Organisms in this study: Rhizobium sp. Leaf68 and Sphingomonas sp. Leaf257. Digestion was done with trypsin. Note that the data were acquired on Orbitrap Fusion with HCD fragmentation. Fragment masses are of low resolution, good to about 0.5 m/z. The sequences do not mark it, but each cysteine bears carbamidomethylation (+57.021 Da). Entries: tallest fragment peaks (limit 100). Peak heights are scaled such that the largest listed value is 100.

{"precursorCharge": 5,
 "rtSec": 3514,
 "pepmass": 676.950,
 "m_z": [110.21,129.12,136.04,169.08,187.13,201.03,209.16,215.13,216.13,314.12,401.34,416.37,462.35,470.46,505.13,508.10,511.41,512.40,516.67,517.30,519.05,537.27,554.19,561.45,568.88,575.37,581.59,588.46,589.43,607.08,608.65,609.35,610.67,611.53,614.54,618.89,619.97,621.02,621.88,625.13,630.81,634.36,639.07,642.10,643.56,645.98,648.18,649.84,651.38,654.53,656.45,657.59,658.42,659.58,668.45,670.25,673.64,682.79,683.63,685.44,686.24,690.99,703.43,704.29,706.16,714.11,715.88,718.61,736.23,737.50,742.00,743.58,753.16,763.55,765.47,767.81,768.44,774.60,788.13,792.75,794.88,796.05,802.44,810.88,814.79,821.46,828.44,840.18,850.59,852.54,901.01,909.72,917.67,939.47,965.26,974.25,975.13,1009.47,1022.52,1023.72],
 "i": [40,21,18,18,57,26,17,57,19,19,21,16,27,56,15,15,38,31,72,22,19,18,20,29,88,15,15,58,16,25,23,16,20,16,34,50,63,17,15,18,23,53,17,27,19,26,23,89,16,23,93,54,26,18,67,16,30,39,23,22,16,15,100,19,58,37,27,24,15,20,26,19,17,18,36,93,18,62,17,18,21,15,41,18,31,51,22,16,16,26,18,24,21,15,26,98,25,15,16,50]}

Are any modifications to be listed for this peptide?
The answer is no.

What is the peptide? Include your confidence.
{"VDVSQIKEHAEVVGADGVHVGTVDHVDGDRIK": "confident"}

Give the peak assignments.
110.21 imm. H | 129.12 y1-H2O | 187.13 a2 | 215.13 b2 | 314.12 b3 | 401.34 b4 | 416.37 y3 | 470.46 y8++ | 568.88 y16+++ | 588.46 y5 | 589.43 y5 isotope | 618.89 b11++ | 649.84 y19+++ | 656.45 y12++ | 668.45 b12++ | 673.64 prec-H2O^5 | 682.79 y20+++ | 703.43 y6 | 704.29 y6 isotope | 774.60 y14++ | 802.44 y7 | 852.54 y16++ | 917.67 b18++ | 939.47 y8 | 974.25 y19++ | 1023.72 y20++